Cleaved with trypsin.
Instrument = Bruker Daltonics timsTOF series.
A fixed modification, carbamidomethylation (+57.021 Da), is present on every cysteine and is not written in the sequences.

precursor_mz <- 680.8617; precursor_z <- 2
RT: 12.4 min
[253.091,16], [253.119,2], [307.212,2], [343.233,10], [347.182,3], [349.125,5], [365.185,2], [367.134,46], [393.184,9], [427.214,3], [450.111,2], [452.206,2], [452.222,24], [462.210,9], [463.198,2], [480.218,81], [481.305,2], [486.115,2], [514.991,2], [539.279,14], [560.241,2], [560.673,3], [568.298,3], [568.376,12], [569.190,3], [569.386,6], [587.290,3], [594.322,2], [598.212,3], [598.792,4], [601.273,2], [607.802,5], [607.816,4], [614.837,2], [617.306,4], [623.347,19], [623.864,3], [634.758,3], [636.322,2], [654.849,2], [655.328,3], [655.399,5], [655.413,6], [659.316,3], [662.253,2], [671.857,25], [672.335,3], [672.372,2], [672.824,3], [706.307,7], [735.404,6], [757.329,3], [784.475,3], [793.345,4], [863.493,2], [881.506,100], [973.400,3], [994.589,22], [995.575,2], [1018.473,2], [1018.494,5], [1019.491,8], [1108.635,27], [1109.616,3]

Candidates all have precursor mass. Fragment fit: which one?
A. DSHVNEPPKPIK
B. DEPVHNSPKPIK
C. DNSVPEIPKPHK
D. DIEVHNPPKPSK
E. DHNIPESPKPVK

The answer is DHNIPESPKPVK, option E. Counting the matched b and y ions gives 2 for A, 2 for B, 3 for C, 2 for D and 14 for E.

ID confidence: 0.99
Fragment assignments: 343.233 (y3), 568.376 (y5), 655.413 (y6), 881.506 (y8), 994.589 (y9), 1108.635 (y10), 623.347 (y11(2+)), 253.091 (b2), 367.134 (b3), 480.218 (b4), 706.307 (b6), 793.345 (b7), 1018.494 (b9), 607.816 (b11(2+)), 863.493 (y8-H2O), 614.837 (y11-NH3(2+)), 349.125 (b3-H2O), 462.210 (b4-H2O), 463.198 (b4-NH3), 560.241 (b5-NH3), 452.222 (a4), 671.857 (parent-H2O(2+)), 427.214 (internal IPES), 539.279 (internal PESPK)